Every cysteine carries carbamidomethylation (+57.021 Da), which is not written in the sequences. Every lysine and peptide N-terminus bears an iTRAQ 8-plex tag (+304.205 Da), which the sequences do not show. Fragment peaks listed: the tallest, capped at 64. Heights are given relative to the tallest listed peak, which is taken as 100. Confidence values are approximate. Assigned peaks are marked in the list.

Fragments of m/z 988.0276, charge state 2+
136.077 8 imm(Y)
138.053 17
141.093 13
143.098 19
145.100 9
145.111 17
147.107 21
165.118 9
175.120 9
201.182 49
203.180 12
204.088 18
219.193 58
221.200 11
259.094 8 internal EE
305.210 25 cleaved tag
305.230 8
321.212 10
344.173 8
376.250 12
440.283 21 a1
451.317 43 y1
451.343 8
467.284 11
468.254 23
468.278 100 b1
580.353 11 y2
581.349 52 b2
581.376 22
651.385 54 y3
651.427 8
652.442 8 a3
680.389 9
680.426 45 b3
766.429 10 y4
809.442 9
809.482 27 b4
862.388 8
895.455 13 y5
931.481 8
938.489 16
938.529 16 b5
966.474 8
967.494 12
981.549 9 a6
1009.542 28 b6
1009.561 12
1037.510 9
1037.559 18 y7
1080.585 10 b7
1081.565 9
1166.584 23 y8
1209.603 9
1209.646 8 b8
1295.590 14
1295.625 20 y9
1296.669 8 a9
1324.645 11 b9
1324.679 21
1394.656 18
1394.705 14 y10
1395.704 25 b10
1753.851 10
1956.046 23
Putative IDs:
1. YIVEEAAEDAEK | confident, 99%
PTMs: only the fixed ones | Mass error: -0.0 ppm | Cleavages seen: 11 of 11 | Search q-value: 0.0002 | Residues whose order the peaks leave open: none

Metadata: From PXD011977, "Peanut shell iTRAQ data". The sample comes from Arachis hypogaea. Digestion of the proteins employed trypsin. The spectra were recorded on TripleTOF 5600.